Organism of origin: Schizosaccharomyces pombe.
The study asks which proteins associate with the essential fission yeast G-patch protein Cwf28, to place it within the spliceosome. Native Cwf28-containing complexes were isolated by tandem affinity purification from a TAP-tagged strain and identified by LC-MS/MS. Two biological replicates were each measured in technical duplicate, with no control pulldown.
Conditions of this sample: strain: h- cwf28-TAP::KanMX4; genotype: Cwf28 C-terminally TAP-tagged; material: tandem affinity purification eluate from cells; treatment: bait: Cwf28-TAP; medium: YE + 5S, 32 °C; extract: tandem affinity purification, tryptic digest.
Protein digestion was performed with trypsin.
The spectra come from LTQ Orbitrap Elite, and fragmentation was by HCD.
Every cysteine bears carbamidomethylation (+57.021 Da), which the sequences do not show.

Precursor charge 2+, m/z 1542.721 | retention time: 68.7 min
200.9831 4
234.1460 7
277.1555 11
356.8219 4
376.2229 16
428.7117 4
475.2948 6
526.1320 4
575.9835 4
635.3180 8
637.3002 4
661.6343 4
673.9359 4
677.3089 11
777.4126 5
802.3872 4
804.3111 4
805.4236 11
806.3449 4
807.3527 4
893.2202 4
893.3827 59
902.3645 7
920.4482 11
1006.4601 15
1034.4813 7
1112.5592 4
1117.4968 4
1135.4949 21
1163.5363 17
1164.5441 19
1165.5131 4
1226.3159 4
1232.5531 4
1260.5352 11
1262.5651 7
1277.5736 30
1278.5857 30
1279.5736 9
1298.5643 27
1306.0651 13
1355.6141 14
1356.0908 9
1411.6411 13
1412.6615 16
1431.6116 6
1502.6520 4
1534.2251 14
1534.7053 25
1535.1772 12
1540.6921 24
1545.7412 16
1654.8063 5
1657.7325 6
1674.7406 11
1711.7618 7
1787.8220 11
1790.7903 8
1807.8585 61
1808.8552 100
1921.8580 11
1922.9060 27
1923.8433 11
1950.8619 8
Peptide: IYVVCGLDNENPGIEIYEISENDDVSK (very high)
Elemental formula: C133H206N32O50S
Calculated mass: 3083.4281 Da
Intensity explained: 65%
Bonds covered: 18 of 26
Observed mass: 3083.427 Da
Residues the ladder does not order: I1-Y2, G6-L7, P12-I14, N22-V25, S26-K27
Peak labels: [(234.1460, "y2"), (277.1555, "b2"), (376.2229, "b3"), (475.2948, "b4"), (635.3180, "b5"), (677.3089, "y6"), (805.4236, "b7"), (806.3449, "y7"), (893.3827, "y8"), (920.4482, "b8"), (1006.4601, "y9"), (1034.4813, "b9"), (1117.4968, "y10-H2O"), (1135.4949, "y10"), (1163.5363, "b10"), (1164.5441, "b10 isotope"), (1260.5352, "b11-NH3"), (1277.5736, "b11"), (1278.5857, "b11 isotope"), (1298.5643, "y11"), (1411.6411, "y12"), (1534.2251, "prec-NH3++"), (1540.6921, "y13"), (1790.7903, "y16-NH3"), (1807.8585, "y16"), (1808.8552, "y16 isotope"), (1921.8580, "y17")]